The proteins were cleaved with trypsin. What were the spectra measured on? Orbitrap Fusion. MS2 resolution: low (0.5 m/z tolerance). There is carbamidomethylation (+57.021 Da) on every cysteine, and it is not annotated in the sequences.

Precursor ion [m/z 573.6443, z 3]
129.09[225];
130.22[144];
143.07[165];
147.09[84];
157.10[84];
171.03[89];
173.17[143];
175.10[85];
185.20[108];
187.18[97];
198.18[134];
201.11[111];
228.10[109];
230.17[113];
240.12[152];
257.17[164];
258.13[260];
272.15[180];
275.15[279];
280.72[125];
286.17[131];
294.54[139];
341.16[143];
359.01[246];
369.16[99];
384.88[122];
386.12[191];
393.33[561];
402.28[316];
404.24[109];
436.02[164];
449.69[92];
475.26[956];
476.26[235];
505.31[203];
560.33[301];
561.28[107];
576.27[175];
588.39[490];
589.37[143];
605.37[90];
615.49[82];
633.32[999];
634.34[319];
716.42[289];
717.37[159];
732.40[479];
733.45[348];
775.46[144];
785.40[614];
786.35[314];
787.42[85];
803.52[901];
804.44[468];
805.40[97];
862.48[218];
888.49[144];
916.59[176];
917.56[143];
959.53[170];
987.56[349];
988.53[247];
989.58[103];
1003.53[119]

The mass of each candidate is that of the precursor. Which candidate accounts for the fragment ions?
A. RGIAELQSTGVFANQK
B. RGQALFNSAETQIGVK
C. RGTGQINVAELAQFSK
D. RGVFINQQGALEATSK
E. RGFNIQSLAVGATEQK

E, RGFNIQSLAVGATEQK.

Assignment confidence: 0.99
Fragment matches: 633.32 y6+ | 475.26 b4+ | 803.52 y8+ or b7+ | 785.40 b7-H2O+ | 588.39 b5+ | 732.40 y7+ | 987.56 b9+ | 634.34 y6+ isotope | 402.28 y8++ or b7++ | 786.35 b7-H2O+ isotope | 560.33 a5+ | 716.42 b6+ | 275.15 y2+ | 258.13 y2-NH3+ | 988.53 b9+ isotope | 359.01 b6++ | 476.26 b4+ isotope | 129.09 a1+ or y1-H2O+ | 505.31 y4+ | 916.59 y9+ or b8+ | 576.27 y5+ | 257.17 y2-H2O+ | 717.37 b6+ isotope | 775.46 a7+ | 589.37 b5+ isotope | 1003.53 y10+ | 404.24 y3+ | 147.09 y1+